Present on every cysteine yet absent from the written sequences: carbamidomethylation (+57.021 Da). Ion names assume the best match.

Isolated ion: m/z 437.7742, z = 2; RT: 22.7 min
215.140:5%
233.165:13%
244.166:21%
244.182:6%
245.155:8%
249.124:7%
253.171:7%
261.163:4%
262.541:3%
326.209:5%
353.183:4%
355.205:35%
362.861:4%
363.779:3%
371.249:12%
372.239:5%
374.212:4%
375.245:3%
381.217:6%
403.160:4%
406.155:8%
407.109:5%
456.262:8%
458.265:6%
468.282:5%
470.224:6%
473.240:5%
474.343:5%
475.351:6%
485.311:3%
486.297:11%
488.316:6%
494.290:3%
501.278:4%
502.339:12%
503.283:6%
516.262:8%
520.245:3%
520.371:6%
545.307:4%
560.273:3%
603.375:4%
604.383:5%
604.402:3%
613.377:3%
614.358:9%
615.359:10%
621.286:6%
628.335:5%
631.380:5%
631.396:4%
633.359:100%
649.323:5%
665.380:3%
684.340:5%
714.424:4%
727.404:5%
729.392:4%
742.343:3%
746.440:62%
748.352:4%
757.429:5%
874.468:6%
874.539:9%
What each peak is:
ion	m/z
y2 +PK	244.17
y4 +LE	486.30
y5 +F	633.36
y6 +L	746.44
b4	502.34
b5 +E	631.38
y4-H2O	468.28
y5-H2O	615.36
b3-H2O	371.25
b4-NH3	485.31
b5-H2O	613.38
b5-NH3	614.36
a4	474.34
prec	874.54
internal LFLE	503.28
Match: KLFLEPK
Estimated confidence: secure, 99%
Mass error: +1.7 ppm | Matched intensity: 50% | Backbone bonds with an ion: 5 of 6 | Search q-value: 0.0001 | Organism: Brucella abortus | Precursor neutral mass: 873.534 Da

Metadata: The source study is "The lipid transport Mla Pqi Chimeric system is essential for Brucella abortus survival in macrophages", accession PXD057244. The sample was obtained from Brucella abortus. Sample conditions: material: cell lysate; extract: Strep-tag affinity pull-down of MpcA (MagStrep XT beads). Proteins were digested with trypsin. Data acquired on timsTOF Pro.